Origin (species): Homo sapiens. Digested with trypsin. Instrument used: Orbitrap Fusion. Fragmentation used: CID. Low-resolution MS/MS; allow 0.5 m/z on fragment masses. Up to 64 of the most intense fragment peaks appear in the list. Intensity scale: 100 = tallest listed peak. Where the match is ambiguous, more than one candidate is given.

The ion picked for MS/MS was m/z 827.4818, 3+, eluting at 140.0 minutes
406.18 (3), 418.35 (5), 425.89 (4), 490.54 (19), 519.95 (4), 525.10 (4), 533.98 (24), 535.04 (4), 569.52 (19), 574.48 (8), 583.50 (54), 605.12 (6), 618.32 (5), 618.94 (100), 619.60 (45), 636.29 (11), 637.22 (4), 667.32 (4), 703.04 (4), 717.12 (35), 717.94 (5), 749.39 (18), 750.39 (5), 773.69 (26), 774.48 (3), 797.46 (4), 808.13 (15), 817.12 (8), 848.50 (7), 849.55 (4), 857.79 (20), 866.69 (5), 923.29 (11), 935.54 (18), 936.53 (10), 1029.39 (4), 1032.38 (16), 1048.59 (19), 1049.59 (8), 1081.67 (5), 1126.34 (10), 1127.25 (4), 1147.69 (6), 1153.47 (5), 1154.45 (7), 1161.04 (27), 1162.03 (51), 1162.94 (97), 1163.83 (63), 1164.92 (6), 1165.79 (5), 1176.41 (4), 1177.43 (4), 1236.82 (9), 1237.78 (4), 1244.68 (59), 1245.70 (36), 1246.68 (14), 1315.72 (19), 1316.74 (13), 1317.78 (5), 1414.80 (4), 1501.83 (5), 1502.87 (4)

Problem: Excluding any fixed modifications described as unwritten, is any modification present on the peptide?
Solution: Yes. Modification entry: a TMTpro tag on the N-terminus, a TMTpro tag on K2 and carbamidomethylation on C15.

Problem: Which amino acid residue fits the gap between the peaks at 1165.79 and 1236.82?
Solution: It works out to 71.03, which fits alanine (A) (residue mass 71.04).

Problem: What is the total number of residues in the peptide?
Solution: It has 17 residues.

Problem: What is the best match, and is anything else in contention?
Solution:
1. (tmtpro)-LK(tmtpro)ESVAPVLSVLTEC(cam)AR | secure, 99%

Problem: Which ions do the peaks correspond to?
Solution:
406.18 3 y3
418.35 5 b1
425.89 4 b2 2+
490.54 19 b3 2+
519.95 4 ?
525.10 4 ?
533.98 24 b4 2+
535.04 4 ?
569.52 19 ?
574.48 8 y10 2+
583.50 54 b5 2+
605.12 6 ?
618.32 5 y5-H2O
618.94 100 b6 2+
619.60 45 ?
636.29 11 y5
637.22 4 y5 iso1
667.32 4 ?
703.04 4 ?
717.12 35 b8 2+
717.94 5 ?
749.39 18 y6
750.39 5 y6 iso1
773.69 26 b9 2+
774.48 3 ?
797.46 4 ?
808.13 15 b10-H2O 2+
817.12 8 b10 2+
848.50 7 y7
849.55 4 y7 iso1
857.79 20 b11-H2O 2+
866.69 5 b11 2+
923.29 11 b12 2+
935.54 18 y8
936.53 10 y8 iso1
1029.39 4 ?
1032.38 16 y16 2+
1048.59 19 y9
1049.59 8 y9 iso1
1081.67 5 ?
1126.34 10 ?
1127.25 4 ?
1147.69 6 ?
1153.47 5 ?
1154.45 7 ?
1161.04 27 ?
1162.03 51 ?
1162.94 97 ?
1163.83 63 ?
1164.92 6 ?
1165.79 5 b5
1176.41 4 ?
1177.43 4 ?
1236.82 9 b6
1237.78 4 b6 iso1
1244.68 59 y11
1245.70 36 y11 iso1
1246.68 14 ?
1315.72 19 y12
1316.74 13 y12 iso1
1317.78 5 ?
1414.80 4 y13
1501.83 5 y14
1502.87 4 y14 iso1

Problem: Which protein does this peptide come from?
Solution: Chaperone Ric-8A (RIC8A, Q9NPQ8), residues 327 to 343.

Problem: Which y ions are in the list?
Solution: y3, y5, y6, y7, y8, y9, y10, y11, y12, y13, y14 and y16.

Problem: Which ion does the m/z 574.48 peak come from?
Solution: The annotation at m/z 574.48 is y10 2+, which stands for the last 10 residues (VLSVLTECAR), charge 2+.

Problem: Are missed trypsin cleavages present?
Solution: The missed-cleavage count is 1, with no cut after K2.